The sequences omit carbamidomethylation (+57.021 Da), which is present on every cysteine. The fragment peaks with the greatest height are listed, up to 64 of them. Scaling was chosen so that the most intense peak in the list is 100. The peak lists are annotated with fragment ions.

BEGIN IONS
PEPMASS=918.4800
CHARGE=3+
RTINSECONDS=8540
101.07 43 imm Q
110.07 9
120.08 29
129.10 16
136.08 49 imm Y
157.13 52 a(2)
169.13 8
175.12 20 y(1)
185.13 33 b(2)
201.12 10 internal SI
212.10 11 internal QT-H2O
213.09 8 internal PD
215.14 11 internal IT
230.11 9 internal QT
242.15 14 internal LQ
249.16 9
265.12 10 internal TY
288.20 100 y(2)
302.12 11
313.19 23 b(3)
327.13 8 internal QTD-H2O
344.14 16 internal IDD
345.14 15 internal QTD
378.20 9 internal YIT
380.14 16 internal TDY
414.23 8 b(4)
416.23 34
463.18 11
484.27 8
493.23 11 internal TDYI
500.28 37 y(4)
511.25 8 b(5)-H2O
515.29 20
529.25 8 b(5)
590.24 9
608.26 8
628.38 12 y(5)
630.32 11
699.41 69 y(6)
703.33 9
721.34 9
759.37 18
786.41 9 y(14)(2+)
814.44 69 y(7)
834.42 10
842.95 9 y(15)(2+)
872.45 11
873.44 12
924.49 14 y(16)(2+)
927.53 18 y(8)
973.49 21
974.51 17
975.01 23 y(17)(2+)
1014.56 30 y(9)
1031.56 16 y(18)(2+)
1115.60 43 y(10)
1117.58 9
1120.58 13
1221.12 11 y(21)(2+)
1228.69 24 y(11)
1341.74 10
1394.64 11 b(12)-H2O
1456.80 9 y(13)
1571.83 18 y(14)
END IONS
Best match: ALQTDYITYIDDLLTSIN[+0.9840]AKPDLR
How sure: 99%
Modified residues: deamidation on N18
Elemental formula: C123H197N29O42
Error: +0.4 ppm
Matched intensity: 74%
Bonds covered: 20 of 23
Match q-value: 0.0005
Taxon: Mus musculus

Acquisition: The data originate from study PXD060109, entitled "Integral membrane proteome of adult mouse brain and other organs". The biological source of the sample is Mus musculus. Sample conditions: genotype: wild type; material: lung; extract: integral membrane fraction (carbonate-extracted); time: adult. Cleaved with trypsin.